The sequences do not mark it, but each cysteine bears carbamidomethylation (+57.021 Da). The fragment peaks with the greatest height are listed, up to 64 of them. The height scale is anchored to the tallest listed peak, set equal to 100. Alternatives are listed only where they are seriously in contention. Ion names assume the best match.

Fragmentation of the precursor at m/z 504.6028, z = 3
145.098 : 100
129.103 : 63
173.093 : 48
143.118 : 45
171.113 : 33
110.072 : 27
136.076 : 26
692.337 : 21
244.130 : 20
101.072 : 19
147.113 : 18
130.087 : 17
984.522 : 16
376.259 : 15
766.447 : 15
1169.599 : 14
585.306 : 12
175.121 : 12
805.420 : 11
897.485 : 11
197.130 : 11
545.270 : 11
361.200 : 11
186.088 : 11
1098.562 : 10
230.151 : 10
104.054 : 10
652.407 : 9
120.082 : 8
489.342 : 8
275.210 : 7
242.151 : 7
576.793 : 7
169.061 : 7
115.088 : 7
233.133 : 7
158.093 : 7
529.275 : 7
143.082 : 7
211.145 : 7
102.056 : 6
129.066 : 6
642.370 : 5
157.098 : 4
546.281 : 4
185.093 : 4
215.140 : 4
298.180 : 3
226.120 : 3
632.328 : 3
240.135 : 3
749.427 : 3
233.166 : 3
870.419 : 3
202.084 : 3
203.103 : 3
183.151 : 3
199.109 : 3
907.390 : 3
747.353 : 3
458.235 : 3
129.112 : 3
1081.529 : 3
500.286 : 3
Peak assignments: 147.11 y1 +K; 275.21 y2 +K; 376.26 y3 +T; 489.34 y4 +L; 652.41 y5 +Y; 766.45 y6 +N; 897.49 y7 +M; 984.52 y8 +S; 1098.56 y9 +N; 1169.60 y10 +A; 585.31 y10^2; 173.09 b2 +TA; 244.13 b3 +A; 129.10 y1-18; 130.09 y1-17; 749.43 y6-17; 576.79 y10-17^2; 226.12 b3-18; 145.10 a2; 115.09 internal-AA-28; 143.08 internal-AA; 143.12 internal-AV-28; 158.09 internal-AN-28; 171.11 internal-AV; 186.09 internal-AN; 197.13 internal-LT-18; 202.08 internal-NS; 215.14 internal-LT; 230.15 internal-TK; 242.15 internal-AAV; 104.05 imm(M); 136.08 imm(Y)
First choice: TAAVANSMNYLTKK - high, 99%
Modifications: none
Molecular formula: C65H110N18O21S
Mass error: +3.4 ppm
Neutral mass: 1510.787 Da
Order not shown by the fragments: T1-A2

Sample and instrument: Sample organism: Homo sapiens. Sample details: material: cell line; strain: IOSE397. For digestion, trypsin was used. The peptide ions were fragmented by HCD.